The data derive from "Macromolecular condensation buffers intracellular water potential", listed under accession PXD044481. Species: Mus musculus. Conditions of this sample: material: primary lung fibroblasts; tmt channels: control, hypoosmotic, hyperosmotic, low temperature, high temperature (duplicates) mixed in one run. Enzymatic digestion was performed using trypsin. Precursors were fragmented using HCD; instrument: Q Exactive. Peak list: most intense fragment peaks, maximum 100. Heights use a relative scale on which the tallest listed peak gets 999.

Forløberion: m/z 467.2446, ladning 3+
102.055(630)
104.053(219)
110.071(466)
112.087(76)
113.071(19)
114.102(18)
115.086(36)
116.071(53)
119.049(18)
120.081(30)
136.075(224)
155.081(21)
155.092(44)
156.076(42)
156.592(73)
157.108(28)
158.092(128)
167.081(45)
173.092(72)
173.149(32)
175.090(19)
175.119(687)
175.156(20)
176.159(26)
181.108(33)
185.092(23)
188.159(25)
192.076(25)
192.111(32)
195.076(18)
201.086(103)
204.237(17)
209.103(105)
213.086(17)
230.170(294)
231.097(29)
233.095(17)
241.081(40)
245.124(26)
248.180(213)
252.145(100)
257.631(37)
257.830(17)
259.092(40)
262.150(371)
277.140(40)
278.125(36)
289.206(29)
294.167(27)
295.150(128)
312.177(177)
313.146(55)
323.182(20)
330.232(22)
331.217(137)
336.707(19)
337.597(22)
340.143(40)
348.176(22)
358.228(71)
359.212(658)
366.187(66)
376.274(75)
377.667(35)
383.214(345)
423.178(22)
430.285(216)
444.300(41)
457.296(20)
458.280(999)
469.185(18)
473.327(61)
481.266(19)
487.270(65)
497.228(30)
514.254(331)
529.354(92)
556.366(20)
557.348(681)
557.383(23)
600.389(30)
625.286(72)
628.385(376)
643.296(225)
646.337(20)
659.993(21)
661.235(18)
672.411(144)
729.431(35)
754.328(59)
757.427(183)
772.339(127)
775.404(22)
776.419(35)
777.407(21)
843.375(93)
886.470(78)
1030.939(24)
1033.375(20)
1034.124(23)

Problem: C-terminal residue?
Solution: That is arginine (R).

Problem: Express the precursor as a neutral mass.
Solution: The m/z less the proton mass (1.00728), all multiplied by 3, is 1398.712 Da.

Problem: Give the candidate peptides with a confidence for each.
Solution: (+229.16)-EVVAEEMAHR, probability 0.99

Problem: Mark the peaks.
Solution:
102.055,immonium E
104.053,immonium M
110.071,immonium H
112.087,immonium R-NH3
156.592,y2++
157.108,y1-H2O+
158.092,y1-NH3+
173.092,int. AE-CO
175.119,y1+
181.108,int. AH-CO
192.111,y3++
201.086,int. AE
209.103,int. AH
230.170,cleaved tag
231.097,int. EE-CO
241.081,int. EE-H2O
257.631,y4++
259.092,int. EE
294.167,y2-H2O+
295.150,y2-NH3+
312.177,y2+
313.146,y5-H2O++
331.217,a1+
340.143,int. MAH
359.212,b1+
366.187,y3-NH3+
377.667,y6-H2O++
383.214,y3+
430.285,a2+
458.280,b2+
469.185,int. EMAH
497.228,y4-NH3+
514.254,y4+
529.354,a3+
557.348,b3+
600.389,a4+
625.286,y5-H2O+
628.385,b4+
643.296,y5+
729.431,a5+
754.328,y6-H2O+
757.427,b5+
772.339,y6+
843.375,y7+
886.470,b6+

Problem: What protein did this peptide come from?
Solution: Formin-binding protein 1-like (Fnbp1l, Q8K012), residues 87 to 96.

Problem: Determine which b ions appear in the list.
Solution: b1, b2, b3, b4, b5 and b6.

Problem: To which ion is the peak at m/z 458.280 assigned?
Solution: m/z: 458.280 | Ion: b2+ | Description: the first 2 residues (EV), charge 1+